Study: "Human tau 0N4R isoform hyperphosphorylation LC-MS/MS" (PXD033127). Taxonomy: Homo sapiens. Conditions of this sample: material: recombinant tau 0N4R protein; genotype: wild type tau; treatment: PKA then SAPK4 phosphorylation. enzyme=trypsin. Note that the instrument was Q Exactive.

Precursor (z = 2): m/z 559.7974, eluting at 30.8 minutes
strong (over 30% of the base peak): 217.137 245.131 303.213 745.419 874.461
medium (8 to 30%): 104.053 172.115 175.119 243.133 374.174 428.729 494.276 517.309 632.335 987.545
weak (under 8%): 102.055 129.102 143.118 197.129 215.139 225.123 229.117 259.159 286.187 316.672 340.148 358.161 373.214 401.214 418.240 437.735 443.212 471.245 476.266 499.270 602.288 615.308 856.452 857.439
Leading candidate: MLELDVDKR
Confidence: almost certain, 99%
Modifications: none | Molecular formula: C47H83N13O16S | Error: +0.1 ppm | Matched intensity: 95% | Bond coverage: 8 of 8 | Protein: Mitogen-activated protein kinase 13 (MAPK13, O15264) | Location: 288-296 | Observed mass: 1117.580 Da
Labelled peaks: 217.137: a2, 874.461: y7, 303.213: y2, 745.419: y6, 245.131: b2, 632.335: y5, 104.053: M immonium, 374.174: b3, 175.119: y1, 987.545: y8, 517.309: y4, 428.729: y7-18^2+, 494.276: y8^2+, 243.133: internal LE, 437.735: y7^2+, 215.139: internal LE-28, 856.452: y7-18, 418.240: y3, 373.214: y6^2+, 857.439: y7-17, 102.055: E immonium, 340.148: internal ELD-18, 602.288: b5, 615.308: y5-17, 358.161: internal ELD, 316.672: y5^2+, 225.123: internal LE-18, 401.214: y3-17, 229.117: internal LD, 286.187: y2-17, 443.212: internal LDVD, 259.159: y4^2+, 471.245: internal LELD